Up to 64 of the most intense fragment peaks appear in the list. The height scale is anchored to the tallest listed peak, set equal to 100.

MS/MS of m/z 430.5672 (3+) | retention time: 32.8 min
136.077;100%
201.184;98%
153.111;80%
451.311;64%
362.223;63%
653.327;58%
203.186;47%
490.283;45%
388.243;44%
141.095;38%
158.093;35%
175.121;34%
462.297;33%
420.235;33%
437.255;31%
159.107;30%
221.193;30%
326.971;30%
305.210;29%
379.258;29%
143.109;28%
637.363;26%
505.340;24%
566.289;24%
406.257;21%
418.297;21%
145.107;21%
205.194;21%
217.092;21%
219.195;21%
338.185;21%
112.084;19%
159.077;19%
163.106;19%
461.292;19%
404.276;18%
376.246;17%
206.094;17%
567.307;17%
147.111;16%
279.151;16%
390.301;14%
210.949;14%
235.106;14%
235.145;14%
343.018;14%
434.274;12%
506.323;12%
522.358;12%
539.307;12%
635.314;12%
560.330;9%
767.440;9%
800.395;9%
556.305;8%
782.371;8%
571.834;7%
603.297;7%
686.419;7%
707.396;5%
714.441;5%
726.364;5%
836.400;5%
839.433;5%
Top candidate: [iTRAQ8plex]-GQFSEVYR (almost certain)
Molecular formula: C51[13C]7H88N15[15N]O17 | Monoisotopic mass: 1288.6719 Da | Cleavages seen: 6 of 7 | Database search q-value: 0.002 | Protein's organism: Homo sapiens | Neutral mass: 1288.680 Da | Residues the ladder does not order: G1-Q2
Assigned peaks: {"136.077": "Y immonium", "158.093": "y1-NH3", "175.121": "y1", "338.185": "y2", "437.255": "y3", "462.297": "a2", "490.283": "b2", "566.289": "y4", "635.314": "y5-H2O", "637.363": "b3", "653.327": "y5", "782.371": "y6-H2O", "800.395": "y6", "836.400": "b5-NH3"}

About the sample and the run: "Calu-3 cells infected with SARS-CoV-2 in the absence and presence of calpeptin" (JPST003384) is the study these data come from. Derived from Homo sapiens. Experimental condition: strain: Calu-3; material: cells. enzyme=trypsin. Acquisition was done on TripleTOF 5600.